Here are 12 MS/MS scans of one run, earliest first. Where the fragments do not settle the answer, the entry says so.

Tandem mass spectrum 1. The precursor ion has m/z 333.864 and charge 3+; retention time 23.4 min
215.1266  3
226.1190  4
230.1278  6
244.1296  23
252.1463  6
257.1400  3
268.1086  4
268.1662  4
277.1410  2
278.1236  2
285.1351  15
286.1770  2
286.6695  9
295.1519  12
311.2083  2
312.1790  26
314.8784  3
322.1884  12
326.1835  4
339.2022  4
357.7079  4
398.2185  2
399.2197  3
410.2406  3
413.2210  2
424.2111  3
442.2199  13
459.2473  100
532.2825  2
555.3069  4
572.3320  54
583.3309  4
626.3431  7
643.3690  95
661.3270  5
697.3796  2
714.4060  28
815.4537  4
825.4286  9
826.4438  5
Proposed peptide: ALTAAIFHR 99%
Marked peaks: 226.1190 -> internal TAA-18, 230.1278 -> y3^2+, 244.1296 -> internal TAA, 257.1400 -> internal FH-28, 268.1662 -> b3-18, 285.1351 -> internal FH, 286.1770 -> b3, 286.6695 -> y4^2+, 295.1519 -> y2-17, 312.1790 -> y2, 322.1884 -> y5^2+, 339.2022 -> b4-18, 357.7079 -> y6^2+, 398.2185 -> internal IFH, 410.2406 -> b5-18, 442.2199 -> y3-17, 459.2473 -> y3, 555.3069 -> y4-17, 572.3320 -> y4, 626.3431 -> y5-17, 643.3690 -> y5, 697.3796 -> y6-17, 714.4060 -> y6, 815.4537 -> y7

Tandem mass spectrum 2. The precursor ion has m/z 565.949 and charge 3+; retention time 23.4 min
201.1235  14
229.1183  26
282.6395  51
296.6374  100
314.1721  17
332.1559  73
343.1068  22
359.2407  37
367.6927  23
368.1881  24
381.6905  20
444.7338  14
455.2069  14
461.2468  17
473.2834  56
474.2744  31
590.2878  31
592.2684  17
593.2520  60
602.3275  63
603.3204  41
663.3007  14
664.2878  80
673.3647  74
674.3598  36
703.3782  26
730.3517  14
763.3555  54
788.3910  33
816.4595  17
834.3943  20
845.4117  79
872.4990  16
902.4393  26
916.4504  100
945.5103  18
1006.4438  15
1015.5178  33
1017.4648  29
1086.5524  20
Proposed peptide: QAC[Carbamidomethyl]IHAVAGN[Deamidated]AENALR 99%
Marked peaks: 296.6374 -> b5-18^2+, 332.1559 -> b6-18^2+, 343.1068 -> b3-17, 359.2407 -> y3, 381.6905 -> b7-18^2+, 455.2069 -> b4-18, 473.2834 -> y4, 592.2684 -> b5-18, 593.2520 -> b5-17, 602.3275 -> y5, 663.3007 -> b6-18, 664.2878 -> b6-17, 673.3647 -> y6, 763.3555 -> b7-17, 788.3910 -> y7, 834.3943 -> b8-17, 845.4117 -> y8, 916.4504 -> y9, 1006.4438 -> b10-17, 1015.5178 -> y10, 1086.5524 -> y11

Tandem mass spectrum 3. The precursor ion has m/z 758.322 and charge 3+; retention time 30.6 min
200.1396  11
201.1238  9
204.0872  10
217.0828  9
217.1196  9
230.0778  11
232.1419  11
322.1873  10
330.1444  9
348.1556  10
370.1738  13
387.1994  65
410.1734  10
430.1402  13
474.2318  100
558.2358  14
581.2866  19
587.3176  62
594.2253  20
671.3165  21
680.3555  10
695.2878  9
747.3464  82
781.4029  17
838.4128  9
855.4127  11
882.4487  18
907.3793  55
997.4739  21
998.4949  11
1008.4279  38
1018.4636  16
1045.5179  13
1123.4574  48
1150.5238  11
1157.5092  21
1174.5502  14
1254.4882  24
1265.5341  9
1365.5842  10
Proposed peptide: LKDGPC[Carbamidomethyl]PSYMDTC[Carbamidomethyl]C[Carbamidomethyl]LSPDR picked at isotope +1 99%
Marked peaks: 201.1238 -> internal LS, 217.0828 -> internal DT, 330.1444 -> internal PSY-18, 348.1556 -> internal PSY, 370.1738 -> y3-17, 387.1994 -> y3, 430.1402 -> internal DGPC[Carbamidomethyl], 474.2318 -> y4, 587.3176 -> y5, 594.2253 -> internal PSYMD, 671.3165 -> b6, 747.3464 -> y6, 855.4127 -> b8, 907.3793 -> y7, 1008.4279 -> y8, 1018.4636 -> b9, 1123.4574 -> y9, 1254.4882 -> y10, 1365.5842 -> b12

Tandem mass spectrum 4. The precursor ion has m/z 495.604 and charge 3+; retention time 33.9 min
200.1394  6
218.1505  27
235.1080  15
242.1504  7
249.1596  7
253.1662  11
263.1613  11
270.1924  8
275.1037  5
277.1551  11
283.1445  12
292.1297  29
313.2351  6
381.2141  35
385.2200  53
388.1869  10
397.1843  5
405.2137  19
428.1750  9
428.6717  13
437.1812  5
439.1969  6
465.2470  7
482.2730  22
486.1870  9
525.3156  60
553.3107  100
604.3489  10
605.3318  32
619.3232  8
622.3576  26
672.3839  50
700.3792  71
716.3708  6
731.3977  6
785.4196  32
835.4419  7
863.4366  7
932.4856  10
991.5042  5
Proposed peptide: LRDPAFYQLYAK 99%
Marked peaks: 200.1394 -> y2-18, 218.1505 -> y2, 235.1080 -> internal YA, 242.1504 -> internal QL, 253.1662 -> b2-17, 270.1924 -> b2, 277.1551 -> b5^2+, 292.1297 -> internal YQ, 381.2141 -> y3, 385.2200 -> b3, 405.2137 -> internal YQL, 439.1969 -> internal FYQ, 465.2470 -> b4-17, 482.2730 -> b4, 525.3156 -> a5, 553.3107 -> b5, 605.3318 -> y5-17, 622.3576 -> y5, 672.3839 -> a6, 700.3792 -> b6, 785.4196 -> y6, 835.4419 -> a7, 863.4366 -> b7, 932.4856 -> y7, 991.5042 -> b8

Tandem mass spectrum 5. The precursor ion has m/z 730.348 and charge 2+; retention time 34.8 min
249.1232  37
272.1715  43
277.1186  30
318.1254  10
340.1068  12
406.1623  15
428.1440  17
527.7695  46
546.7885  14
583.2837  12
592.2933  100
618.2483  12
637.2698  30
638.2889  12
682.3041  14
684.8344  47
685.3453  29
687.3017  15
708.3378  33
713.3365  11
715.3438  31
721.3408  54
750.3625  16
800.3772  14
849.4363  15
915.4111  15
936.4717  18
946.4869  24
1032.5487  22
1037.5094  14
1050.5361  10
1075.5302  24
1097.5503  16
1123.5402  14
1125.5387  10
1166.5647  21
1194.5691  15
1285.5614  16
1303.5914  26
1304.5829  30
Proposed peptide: no peptide assigned

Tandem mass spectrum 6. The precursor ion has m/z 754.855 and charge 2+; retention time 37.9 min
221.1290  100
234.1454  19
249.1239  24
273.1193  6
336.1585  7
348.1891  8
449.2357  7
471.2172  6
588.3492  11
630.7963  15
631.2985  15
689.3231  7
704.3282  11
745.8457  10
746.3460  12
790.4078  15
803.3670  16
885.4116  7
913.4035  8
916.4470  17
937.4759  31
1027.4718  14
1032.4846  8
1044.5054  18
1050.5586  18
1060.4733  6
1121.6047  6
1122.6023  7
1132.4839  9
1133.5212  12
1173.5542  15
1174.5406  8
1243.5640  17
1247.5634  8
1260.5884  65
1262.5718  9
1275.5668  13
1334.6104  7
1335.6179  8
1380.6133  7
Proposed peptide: unidentified

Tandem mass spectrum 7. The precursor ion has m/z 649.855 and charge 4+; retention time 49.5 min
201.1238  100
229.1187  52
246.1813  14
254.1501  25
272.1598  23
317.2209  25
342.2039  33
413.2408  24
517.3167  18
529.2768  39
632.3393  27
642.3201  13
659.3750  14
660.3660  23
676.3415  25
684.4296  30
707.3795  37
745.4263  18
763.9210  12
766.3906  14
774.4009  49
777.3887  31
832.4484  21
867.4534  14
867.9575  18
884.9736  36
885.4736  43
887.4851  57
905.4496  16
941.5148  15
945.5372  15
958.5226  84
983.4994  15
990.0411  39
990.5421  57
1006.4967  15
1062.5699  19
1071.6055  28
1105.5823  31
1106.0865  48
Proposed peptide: AISISGSPINQLPDRHDLYSLAVK picked at isotope +2 85%; another sequence or form 15%
Marked peaks: 246.1813 -> y2, 254.1501 -> b3-18, 272.1598 -> b3, 317.2209 -> y3, 660.3660 -> y17^3+, 707.3795 -> y12^2+, 763.9210 -> y13^2+, 884.9736 -> y15^2+, 885.4736 -> y15^2+ isotope, 941.5148 -> y16^2+, 990.0411 -> y17^2+, 990.5421 -> y17^2+ isotope, 1105.5823 -> y20^2+, 1106.0865 -> y20^2+ isotope

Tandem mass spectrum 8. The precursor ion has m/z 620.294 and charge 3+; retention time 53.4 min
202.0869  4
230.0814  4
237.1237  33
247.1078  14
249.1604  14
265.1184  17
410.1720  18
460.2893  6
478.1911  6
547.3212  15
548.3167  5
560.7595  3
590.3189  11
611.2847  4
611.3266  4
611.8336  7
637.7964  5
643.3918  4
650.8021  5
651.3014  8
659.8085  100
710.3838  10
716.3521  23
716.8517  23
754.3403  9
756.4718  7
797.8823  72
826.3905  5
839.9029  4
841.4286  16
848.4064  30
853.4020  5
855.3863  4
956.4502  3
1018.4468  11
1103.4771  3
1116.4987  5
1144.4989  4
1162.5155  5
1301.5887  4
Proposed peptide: YTYIPTAADMYSTALR, carrying a sodium ion in place of a proton (+21.982 Da) at an undetermined site 90%
Marked peaks: 237.1237 -> a2, 247.1078 -> b2-18, 265.1184 -> b2, 410.1720 -> b3-18, 460.2893 -> y4, 478.1911 -> internal PTAAD[Cation:Na], 547.3212 -> y5, 560.7595 -> y10^2+, 611.2847 -> y11^2+, 650.8021 -> y12-18^2+, 651.3014 -> y12-17^2+, 659.8085 -> y12^2+, 710.3838 -> y6, 716.3521 -> y13^2+, 716.8517 -> y13^2+ isotope, 797.8823 -> y14^2+, 841.4286 -> y7, 848.4064 -> y15^2+, 1018.4468 -> b9, 1103.4771 -> y10-17, 1301.5887 -> y12-17

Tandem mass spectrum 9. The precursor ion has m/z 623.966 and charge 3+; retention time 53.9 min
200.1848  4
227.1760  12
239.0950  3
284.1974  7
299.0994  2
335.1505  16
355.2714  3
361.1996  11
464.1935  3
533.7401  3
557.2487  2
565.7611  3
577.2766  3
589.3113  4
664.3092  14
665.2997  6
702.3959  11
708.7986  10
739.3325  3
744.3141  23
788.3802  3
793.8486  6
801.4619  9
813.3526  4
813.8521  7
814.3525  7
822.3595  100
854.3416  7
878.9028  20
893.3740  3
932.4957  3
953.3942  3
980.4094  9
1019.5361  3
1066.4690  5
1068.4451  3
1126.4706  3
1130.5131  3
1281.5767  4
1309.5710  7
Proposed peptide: LLGVASWVENDSIEC[Carbamidomethyl]R with a sodium ion in place of a proton (+21.982 Da) (unlocalised) 90%
Marked peaks: 227.1760 -> b2, 284.1974 -> b3, 335.1505 -> y2, 464.1935 -> y3, 577.2766 -> y4, 664.3092 -> y5, 708.7986 -> y11^2+, 744.3141 -> y12^2+, 793.8486 -> y13^2+, 813.3526 -> y14-18^2+, 813.8521 -> y14-17^2+, 814.3525 -> y14-17^2+ isotope, 822.3595 -> y14^2+, 878.9028 -> y15^2+, 893.3740 -> y7

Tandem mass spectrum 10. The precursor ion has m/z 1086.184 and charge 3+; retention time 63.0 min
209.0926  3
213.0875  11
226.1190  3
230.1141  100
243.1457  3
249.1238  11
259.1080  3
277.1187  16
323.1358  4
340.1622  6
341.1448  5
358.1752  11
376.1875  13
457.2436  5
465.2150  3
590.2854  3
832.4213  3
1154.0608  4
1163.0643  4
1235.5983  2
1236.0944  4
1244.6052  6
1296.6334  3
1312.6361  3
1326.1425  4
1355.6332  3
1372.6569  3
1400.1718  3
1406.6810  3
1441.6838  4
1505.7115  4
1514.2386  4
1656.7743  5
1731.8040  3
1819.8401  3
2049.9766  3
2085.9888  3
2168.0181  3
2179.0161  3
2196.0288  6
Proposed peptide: EFVVDNKPFGYPFDRPVTESYYFTQPN 90%
Marked peaks: 213.0875 -> y2-17, 226.1190 -> internal QP, 230.1141 -> y2, 243.1457 -> internal NK, 249.1238 -> a2, 259.1080 -> b2-18, 277.1187 -> b2, 340.1622 -> y3-18, 341.1448 -> y3-17, 358.1752 -> y3, 376.1875 -> b3, 457.2436 -> b4-18, 465.2150 -> internal PFGY, 590.2854 -> b5, 832.4213 -> b7, 1154.0608 -> b20-18^2+, 1163.0643 -> b20^2+, 1235.5983 -> b21-18^2+, 1236.0944 -> b21-17^2+, 1244.6052 -> b21^2+, 1296.6334 -> b11, 1326.1425 -> b22^2+, 1441.6838 -> b24-17^2+, 1505.7115 -> b25-17^2+, 1514.2386 -> b25^2+

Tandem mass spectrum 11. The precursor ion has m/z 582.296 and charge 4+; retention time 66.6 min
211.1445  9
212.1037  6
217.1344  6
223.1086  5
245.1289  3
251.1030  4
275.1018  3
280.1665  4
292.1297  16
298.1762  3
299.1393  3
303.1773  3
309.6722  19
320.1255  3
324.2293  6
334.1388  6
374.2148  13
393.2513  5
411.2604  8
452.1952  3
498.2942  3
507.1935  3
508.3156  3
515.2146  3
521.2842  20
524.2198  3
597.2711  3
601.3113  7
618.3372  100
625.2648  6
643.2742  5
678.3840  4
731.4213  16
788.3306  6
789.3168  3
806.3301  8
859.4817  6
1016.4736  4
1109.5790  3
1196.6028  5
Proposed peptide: YQTSYYPLLSSYQLPFAQR picked at isotope +1 99%
Marked peaks: 211.1445 -> internal PL, 217.1344 -> internal PF-28, 223.1086 -> internal SY-28, 245.1289 -> internal PF, 251.1030 -> internal SY, 275.1018 -> b2-17, 292.1297 -> b2, 303.1773 -> y2, 309.6722 -> y5^2+, 324.2293 -> internal PLL, 374.2148 -> y3, 411.2604 -> internal PLLS, 498.2942 -> internal PLLSS, 515.2146 -> internal TSYY, 521.2842 -> y4, 601.3113 -> y5-17, 618.3372 -> y5, 625.2648 -> b5-18, 643.2742 -> b5, 731.4213 -> y6, 788.3306 -> b6-18, 789.3168 -> b6-17, 806.3301 -> b6, 859.4817 -> y7, 1016.4736 -> b8, 1109.5790 -> y9, 1196.6028 -> y10

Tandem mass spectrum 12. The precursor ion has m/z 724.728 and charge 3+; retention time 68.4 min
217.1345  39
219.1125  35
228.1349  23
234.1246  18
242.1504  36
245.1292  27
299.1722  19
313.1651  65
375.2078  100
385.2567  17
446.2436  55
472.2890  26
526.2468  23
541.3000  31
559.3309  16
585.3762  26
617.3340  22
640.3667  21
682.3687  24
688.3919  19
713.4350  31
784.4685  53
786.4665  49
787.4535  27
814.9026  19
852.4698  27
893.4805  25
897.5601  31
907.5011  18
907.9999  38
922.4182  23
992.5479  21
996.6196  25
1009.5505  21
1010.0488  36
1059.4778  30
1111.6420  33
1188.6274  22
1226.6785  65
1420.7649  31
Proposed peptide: LQEGIVQ[Deamidated]TLDSTVVQLAPMK picked at isotope +1 80%; LQEGIVQTLDSTVVQLAPMK picked at isotope +2 5%
Marked peaks (first sequence): 242.1504 -> b2, 375.2078 -> y3, 446.2436 -> y4, 541.3000 -> b5, 559.3309 -> y5, 640.3667 -> b6, 786.4665 -> y7, 1188.6274 -> y11

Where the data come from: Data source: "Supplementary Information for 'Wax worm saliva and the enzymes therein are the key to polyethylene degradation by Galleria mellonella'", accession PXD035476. Organism(s): Galleria mellonella. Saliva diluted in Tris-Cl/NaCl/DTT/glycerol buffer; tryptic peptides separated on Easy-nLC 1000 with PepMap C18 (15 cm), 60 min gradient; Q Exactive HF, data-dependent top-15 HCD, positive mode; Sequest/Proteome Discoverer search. Conditions of this sample: material: saliva; time: larva; medium: beeswax. Digestion enzyme: trypsin. Analysis was carried out on Q Exactive HF.